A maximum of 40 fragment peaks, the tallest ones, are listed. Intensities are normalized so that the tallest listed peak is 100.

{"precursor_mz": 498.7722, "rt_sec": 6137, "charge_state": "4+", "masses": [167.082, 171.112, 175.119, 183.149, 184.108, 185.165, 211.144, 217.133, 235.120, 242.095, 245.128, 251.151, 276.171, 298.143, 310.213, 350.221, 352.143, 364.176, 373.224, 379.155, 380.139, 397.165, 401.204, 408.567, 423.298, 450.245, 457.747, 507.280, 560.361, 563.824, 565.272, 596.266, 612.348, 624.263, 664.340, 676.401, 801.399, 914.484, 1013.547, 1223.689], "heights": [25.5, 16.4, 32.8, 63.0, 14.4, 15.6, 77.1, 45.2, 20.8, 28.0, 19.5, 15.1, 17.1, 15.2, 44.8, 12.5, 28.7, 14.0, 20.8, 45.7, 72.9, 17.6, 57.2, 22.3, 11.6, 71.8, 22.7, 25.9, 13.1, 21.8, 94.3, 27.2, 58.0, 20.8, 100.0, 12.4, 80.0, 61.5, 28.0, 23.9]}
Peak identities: 175.119 -> y1 +R, 450.245 -> y3 +FQ, 565.272 -> y4 +D, 664.340 -> y5 +V, 801.399 -> y6 +H, 401.204 -> y6(2+), 914.484 -> y7 +L, 457.747 -> y7(2+), 1013.547 -> y8 +V, 507.280 -> y8(2+), 563.824 -> y9(2+) +L, 1223.689 -> y10 +P, 612.348 -> y10(2+), 408.567 -> y10(3+), 676.401 -> y11(2+) +K, 397.165 -> b3 +QMH, 242.095 -> b2-18, 379.155 -> b3-18, 380.139 -> b3-17, 624.263 -> b5-17, 183.149 -> int(PL-28), 211.144 -> int(PL), 217.133 -> int(PF-28), 235.120 -> int(HP), 245.128 -> int(PF), 251.151 -> int(LH), 276.171 -> int(FK), 310.213 -> int(PLV), 350.221 -> int(VLH), 373.224 -> int(PFK), 423.298 -> int(PLVL)
Possible identities:
1. QMHPFKPLVLHVDFQR: confident, 99%
Modified residues: none
Molecular formula: C93H142N26O21S
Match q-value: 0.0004
Measured neutral mass: 1991.060 Da
Peptide ends: one end was not made by the enzyme

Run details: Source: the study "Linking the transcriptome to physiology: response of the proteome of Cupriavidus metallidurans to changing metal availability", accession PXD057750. Taxonomy: Cupriavidus metallidurans CH34. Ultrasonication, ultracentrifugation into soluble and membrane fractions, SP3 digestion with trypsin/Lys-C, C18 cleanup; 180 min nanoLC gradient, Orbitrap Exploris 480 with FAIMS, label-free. Sample details: medium: Tris-buffered mineral salt medium with sodium gluconate. The digest was prepared with trypsin. Instrument: Orbitrap Exploris 480 (fragmentation by HCD).